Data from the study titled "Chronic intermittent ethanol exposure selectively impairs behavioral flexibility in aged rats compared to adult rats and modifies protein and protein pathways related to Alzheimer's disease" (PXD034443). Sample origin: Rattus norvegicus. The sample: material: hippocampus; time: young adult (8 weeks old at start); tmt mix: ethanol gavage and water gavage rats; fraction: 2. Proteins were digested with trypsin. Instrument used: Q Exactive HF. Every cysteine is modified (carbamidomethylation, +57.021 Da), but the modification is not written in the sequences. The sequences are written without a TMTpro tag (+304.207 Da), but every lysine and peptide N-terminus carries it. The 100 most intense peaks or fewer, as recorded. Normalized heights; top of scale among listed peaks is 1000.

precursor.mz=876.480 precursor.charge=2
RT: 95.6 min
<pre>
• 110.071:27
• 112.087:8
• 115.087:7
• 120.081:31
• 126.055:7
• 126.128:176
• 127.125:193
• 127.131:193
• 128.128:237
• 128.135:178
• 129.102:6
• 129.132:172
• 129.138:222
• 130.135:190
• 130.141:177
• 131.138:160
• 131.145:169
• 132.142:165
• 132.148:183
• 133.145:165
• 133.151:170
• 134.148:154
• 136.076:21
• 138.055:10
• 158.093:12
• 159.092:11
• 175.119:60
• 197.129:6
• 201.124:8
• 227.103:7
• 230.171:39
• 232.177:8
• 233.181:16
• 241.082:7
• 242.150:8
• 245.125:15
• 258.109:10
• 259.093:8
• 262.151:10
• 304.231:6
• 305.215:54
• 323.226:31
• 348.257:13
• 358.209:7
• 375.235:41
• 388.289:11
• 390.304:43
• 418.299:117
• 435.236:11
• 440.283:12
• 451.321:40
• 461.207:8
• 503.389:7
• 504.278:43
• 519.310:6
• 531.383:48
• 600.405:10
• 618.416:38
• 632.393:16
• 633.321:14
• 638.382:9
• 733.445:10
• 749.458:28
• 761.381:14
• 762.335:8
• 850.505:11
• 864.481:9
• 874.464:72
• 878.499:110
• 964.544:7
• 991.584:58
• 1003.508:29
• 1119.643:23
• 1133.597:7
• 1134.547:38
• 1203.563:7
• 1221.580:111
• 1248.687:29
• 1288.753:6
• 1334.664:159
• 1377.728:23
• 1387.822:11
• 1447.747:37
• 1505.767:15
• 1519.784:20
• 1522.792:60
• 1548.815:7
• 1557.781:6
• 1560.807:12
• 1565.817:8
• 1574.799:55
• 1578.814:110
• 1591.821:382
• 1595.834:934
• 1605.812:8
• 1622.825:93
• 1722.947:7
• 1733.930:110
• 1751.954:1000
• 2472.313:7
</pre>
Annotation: 175.119 y1 +R; 262.151 y2 +S; 375.235 y3 +L; 504.278 y4 +E; 633.321 y5 +E; 761.381 y6 +Q; 874.464 y7 +L; 1003.508 y8 +E; 1134.547 y9 +M; 1221.580 y10 +S; 1334.664 y11 +L; 418.299 b1 +L; 531.383 b2 +L; 618.416 b3 +S; 749.458 b4 +M; 878.499 b5 +E; 991.584 b6 +L; 1119.643 b7 +Q; 1248.687 b8 +E; 1377.728 b9 +E; 158.093 y1-NH3; 245.125 y2-NH3; 358.209 y3-NH3; 1203.563 y10-H2O; 600.405 b3-H2O; 1560.807 b11-NH3; 390.304 a1; 503.389 a2; 850.505 a5; 1751.954 p; 461.207 int(LSME); 112.087 R-NH3 immonium; 305.215 whole tag; 126.128 reporter; 127.125 reporter; 127.131 reporter; 128.128 reporter; 128.135 reporter; 129.132 reporter; 129.138 reporter; 130.135 reporter; 130.141 reporter; 131.138 reporter; 131.145 reporter; 132.142 reporter; 132.148 reporter; 133.145 reporter; 133.151 reporter; 134.148 reporter
Rank 1: LLSMELQEELSR, near certain, 99%
Intensity explained: 69% | Backbone bonds with an ion: 11 of 11 | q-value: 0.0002 | Order not shown by the fragments: none